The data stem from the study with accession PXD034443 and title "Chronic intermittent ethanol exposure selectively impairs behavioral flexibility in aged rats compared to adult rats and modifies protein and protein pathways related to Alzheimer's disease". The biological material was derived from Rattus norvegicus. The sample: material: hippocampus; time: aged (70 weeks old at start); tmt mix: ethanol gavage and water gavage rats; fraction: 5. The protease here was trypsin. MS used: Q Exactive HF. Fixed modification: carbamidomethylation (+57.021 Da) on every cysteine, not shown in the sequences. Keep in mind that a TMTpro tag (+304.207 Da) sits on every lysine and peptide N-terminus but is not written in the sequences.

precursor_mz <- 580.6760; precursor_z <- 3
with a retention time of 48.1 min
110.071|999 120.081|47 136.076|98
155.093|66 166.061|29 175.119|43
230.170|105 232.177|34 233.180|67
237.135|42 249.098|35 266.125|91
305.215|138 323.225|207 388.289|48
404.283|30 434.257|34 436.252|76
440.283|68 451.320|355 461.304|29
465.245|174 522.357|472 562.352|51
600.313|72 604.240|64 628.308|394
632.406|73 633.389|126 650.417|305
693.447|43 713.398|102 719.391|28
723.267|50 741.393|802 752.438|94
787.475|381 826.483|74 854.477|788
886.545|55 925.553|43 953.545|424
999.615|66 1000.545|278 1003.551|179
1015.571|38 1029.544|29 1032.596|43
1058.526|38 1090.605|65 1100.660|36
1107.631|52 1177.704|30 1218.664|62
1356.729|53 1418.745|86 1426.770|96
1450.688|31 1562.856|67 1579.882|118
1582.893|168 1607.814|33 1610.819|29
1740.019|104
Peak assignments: 110.071 [immonium H], 136.076 [immonium Y], 237.135 [int(VH)], 266.125 [int(HQ)], 305.215 [cleaved tag], 451.320 [y1], 465.245 [b1], 522.357 [y2], 600.313 [a2], 628.308 [b2], 632.406 [y3-H2O], 633.389 [y3-NH3], 650.417 [y3], 713.398 [a3], 741.393 [b3], 787.475 [y4], 826.483 [a4], 854.477 [b4], 886.545 [y5], 925.553 [a5], 953.545 [b5], 1090.605 [b6], 1218.664 [b7], 1740.019 [precursor]
Candidate: CYLLVHQAK 99%
Chemical formula: C67[13C]14H132N16[15N]4O19S | Calculated mass: 1739.0049 Da | Mass error: +0.7 ppm | Intensity explained: 70% | Observed mass: 1739.006 Da | Order taken from the database: none